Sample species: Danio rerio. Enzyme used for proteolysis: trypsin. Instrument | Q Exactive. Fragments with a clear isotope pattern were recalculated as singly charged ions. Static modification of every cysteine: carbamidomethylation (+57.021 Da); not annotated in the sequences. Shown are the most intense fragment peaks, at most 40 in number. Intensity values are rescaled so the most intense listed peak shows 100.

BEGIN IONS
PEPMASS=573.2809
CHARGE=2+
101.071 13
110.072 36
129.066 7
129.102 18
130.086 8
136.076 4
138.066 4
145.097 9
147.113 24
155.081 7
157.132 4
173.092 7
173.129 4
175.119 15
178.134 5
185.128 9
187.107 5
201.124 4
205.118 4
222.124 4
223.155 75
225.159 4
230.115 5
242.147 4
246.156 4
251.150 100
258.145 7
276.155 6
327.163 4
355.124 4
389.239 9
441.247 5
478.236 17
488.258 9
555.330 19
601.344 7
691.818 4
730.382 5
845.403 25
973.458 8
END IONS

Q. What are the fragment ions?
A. 175.119 -> y1 +R | 246.156 -> y2 +A | 488.258 -> y4 +NQ | 601.344 -> y5 +I | 730.382 -> y6 +E | 845.403 -> y7 +D | 973.458 -> y8 +Q | 173.092 -> b2 +AT | 478.236 -> y8-H2O++ | 155.081 -> b2-H2O | 145.097 -> a2 | 101.071 -> imm(Q)

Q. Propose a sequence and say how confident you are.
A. ATQDEINQAR, 0.99

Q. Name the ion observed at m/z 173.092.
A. m/z 173.092, ion b2, the first 2 residues (AT), charge 1+.

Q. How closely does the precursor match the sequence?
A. The error is 0.0 ppm relative to the theoretical m/z of 573.2809.